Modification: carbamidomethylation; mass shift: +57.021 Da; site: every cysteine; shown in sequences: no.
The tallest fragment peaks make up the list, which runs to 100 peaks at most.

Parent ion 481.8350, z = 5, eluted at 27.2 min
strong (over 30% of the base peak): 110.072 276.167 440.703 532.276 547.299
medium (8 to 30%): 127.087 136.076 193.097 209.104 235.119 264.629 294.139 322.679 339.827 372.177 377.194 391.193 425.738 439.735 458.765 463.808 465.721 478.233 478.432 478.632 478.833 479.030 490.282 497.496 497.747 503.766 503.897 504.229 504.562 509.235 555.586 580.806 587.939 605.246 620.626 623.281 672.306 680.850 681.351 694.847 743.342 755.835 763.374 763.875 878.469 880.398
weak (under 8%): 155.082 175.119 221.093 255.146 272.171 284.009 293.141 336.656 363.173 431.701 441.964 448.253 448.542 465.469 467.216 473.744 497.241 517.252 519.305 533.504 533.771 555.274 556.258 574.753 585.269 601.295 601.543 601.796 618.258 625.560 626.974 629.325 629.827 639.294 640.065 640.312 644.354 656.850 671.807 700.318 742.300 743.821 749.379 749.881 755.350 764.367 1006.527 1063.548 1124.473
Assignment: RGYLGPPHQGPPMHHASGHDTR - firm
PTMs: none; Calculated monoisotopic mass: 2404.1356 Da; Precursor error: +1.3 ppm; Explained intensity: 76%; Organism: Homo sapiens; Residues the ladder does not order: R1-Y3
Annotated peaks:
175.119: y1
276.167: y2
391.193: y3
264.629: y4^2
585.269: y5
293.141: y5^2
672.306: y6
336.656: y6^2
743.342: y7
372.177: y7^2
880.398: y8
440.703: y8^2
294.139: y8^3
509.235: y9^2
339.827: y9^3
574.753: y10^2
623.281: y11^2
671.807: y12^2
700.318: y13^2
467.216: y13^3
555.586: y15^3
587.939: y16^3
639.294: y18^3
377.194: b3
490.282: b4
547.299: b5
644.354: b6
322.679: b6^2
878.469: b8
439.735: b8^2
1006.527: b9
503.766: b9^2
1063.548: b10
532.276: b10^2
580.806: b11^2
629.325: b12^2
694.847: b13^2
763.374: b14^2
363.173: y7-H2O^2
431.701: y8-H2O^2
755.350: y14-H2O^2
755.835: y14-NH3^2
519.305: a5
478.233: p-H2O^5
478.432: p-NH3^5
127.087: internal-GP-CO
155.082: internal-GP
193.097: internal-GY-CO
209.104: internal-HA
221.093: internal-GY
235.119: internal-PH
517.252: internal-PPHQG
110.072: immonium H
136.076: immonium Y
478.632: p-NH3^5+i
478.833: p-NH3^5+2i
479.030: p-NH3^5+3i
629.827: b12^2+i
763.875: b14^2+i

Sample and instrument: Species of origin: Homo sapiens. Precursor fragmentation: HCD.